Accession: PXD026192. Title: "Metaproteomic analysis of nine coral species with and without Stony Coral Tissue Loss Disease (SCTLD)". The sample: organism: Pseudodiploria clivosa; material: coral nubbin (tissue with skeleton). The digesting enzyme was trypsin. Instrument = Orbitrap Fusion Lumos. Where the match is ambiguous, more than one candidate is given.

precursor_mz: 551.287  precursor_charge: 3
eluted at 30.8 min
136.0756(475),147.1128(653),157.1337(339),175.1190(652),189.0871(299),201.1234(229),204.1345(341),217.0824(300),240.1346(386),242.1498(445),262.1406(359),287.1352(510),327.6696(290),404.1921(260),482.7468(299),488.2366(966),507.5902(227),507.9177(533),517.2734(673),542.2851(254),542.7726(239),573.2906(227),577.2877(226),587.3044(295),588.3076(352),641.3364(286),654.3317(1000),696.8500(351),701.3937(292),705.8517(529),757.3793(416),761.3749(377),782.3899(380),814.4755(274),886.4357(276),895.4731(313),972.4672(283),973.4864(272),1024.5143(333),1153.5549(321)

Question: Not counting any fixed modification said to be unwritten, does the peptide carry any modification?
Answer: No, there is none to report.

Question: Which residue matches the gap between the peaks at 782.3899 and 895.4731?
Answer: The difference is 113.0832, which corresponds to leucine or isoleucine (L/I), residue mass 113.0841.

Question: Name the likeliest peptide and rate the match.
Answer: LQEKEELQHLNDR
ID confidence: confident, 99%

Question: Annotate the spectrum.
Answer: y1 +R = 175.1190; y3 +ND = 404.1921; y4 +L = 517.2734; y5 +H = 654.3317; y5^2+ = 327.6696; y6 +Q = 782.3899; y7 +L = 895.4731; y8 +E = 1024.5143; y9 +E = 1153.5549; y9^2+ = 577.2877; y10^2+ +K = 641.3364; y11^2+ +E = 705.8517; b2 +LQ = 242.1498; b6 = 757.3793; y11-H2O^2+ = 696.8500; y12-NH3^2+ = 761.3749